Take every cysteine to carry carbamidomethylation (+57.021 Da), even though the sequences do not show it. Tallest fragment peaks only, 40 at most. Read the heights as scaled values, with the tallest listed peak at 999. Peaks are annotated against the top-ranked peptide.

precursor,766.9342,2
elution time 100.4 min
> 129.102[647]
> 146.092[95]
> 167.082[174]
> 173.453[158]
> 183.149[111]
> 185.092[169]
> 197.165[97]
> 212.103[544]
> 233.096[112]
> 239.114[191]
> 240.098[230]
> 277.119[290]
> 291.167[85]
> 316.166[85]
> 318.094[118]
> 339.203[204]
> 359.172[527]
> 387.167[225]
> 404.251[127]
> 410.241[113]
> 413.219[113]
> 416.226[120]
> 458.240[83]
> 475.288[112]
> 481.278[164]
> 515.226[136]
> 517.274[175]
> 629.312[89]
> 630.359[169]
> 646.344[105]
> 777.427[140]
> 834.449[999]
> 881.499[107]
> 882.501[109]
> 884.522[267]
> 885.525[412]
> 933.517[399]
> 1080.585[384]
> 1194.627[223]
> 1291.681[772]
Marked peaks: 416.23 y(4); 517.27 y(5) +T; 630.36 y(6) +I; 777.43 y(7) +F; 834.45 y(8) +G; 933.52 y(9) +V; 1080.59 y(10) +F; 1194.63 y(11) +N; 1291.68 y(12) +P; 646.34 y(12) 2+; 359.17 internal-PNF; 458.24 internal-PNFV
Sequence: KIPNFVGFITGPSR - secure, 99%
Molecular formula: C72H113N19O18 | Cleavages seen: 9 of 13 | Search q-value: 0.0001 | Protein match: LUD domain-containing protein (HMPREF0397_1652, D5REL7) | Protein's organism: Fusobacterium nucleatum | Observed mass: 1531.854 Da
Probable co-eluting peptide: QQFEIPIQAALGSK (2+, m/z 765.42): 291.17 y(3); 404.25 y(4); 475.29 y(5); 884.52 y(9)

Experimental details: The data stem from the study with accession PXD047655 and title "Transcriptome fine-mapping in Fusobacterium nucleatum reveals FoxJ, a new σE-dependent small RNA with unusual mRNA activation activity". Material from Fusobacterium nucleatum subsp. nucleatum ATCC 23726 was analysed. The study maps transcript 5' and 3' ends in Fusobacterium nucleatum and characterises FoxJ, a sigma E-dependent small RNA. Proteomics compared cells overexpressing FoxJ from a plasmid with empty-plasmid controls, by analysis of an excised SDS gel band and by label-free total proteome analysis. Sample conditions: strain: ATCC 23726; material: cells; genome: NZ_CP028109.1. The proteins underwent trypsin digestion. Measured on Orbitrap Fusion (HCD).